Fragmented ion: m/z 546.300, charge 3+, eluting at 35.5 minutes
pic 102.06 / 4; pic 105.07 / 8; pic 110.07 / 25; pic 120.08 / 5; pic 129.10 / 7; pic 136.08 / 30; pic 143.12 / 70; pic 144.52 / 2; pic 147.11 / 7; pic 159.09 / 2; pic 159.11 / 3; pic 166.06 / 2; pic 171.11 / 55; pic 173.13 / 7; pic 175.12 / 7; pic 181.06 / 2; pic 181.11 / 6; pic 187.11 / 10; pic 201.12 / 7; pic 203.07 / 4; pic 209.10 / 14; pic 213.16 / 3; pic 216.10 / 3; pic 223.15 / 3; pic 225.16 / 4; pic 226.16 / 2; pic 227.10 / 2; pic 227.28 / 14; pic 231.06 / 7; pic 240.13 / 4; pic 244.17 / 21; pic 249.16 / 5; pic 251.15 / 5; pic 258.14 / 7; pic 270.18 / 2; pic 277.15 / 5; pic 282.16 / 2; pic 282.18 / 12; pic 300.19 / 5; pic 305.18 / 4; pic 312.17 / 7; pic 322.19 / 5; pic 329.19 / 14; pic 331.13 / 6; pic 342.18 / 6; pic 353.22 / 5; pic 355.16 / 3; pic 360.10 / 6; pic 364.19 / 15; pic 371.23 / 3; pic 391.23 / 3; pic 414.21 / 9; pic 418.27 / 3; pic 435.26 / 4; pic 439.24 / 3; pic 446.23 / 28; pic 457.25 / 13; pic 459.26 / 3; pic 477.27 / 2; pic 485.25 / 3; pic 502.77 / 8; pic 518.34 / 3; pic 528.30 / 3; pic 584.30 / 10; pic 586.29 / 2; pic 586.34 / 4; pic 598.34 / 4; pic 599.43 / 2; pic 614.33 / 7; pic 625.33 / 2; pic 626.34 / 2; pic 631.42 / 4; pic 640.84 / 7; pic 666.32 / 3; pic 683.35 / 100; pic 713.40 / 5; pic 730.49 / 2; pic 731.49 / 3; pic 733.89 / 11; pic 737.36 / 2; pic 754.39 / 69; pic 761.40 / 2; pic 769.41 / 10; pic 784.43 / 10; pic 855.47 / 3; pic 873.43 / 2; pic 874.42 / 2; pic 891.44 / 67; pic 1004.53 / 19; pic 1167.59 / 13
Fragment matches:
ion	m/z
y1 +R	175.12
y3 +PG	329.19
y4 +Q	457.25
y5 +E	586.29
y6 +P	683.35
y6++	342.18
y7 +A	754.39
y8 +H	891.44
y8++	446.23
y9 +L	1004.53
y9++	502.77
y10 +Y	1167.59
y10++	584.30
y11++ +L	640.84
y13++ +VS	733.89
y14++ +A	769.41
b2 +VA	171.11
b3 +V	270.18
y3-NH3	312.17
y4-H2O	439.24
y6-NH3	666.32
y7-NH3	737.36
y8-H2O	873.43
y8-NH3	874.42
a2	143.12
internal VS-CO	159.11
internal SL-CO	173.13
internal HA-CO	181.11
internal VS	187.11
internal SL	201.12
internal HA	209.10
internal LH-CO	223.15
internal PE	227.10
internal AVS-H2O	240.13
internal LY-CO	249.16
internal LH	251.15
internal AVS	258.14
internal LY	277.15
internal VSL-H2O	282.18
internal VSL	300.19
internal LHA	322.19
internal PEQ	355.16
internal SLY	364.19
internal AVSL	371.23
internal YLH	414.21
internal SLYL	477.27
internal YLHA	485.25
immonium E	102.06
immonium H	110.07
immonium Y	136.08
Leading candidate: VAVSLYLHAPEQPGR
Est. probability: 99%
Modifications: none; Theoretical neutral mass: 1635.8733 Da; Intensity explained: 80%; Precursor neutral mass: 1635.878 Da; Residues whose order the peaks leave open: P13-G14

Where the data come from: The digest was prepared with trypsin. Fragmentation mode: HCD.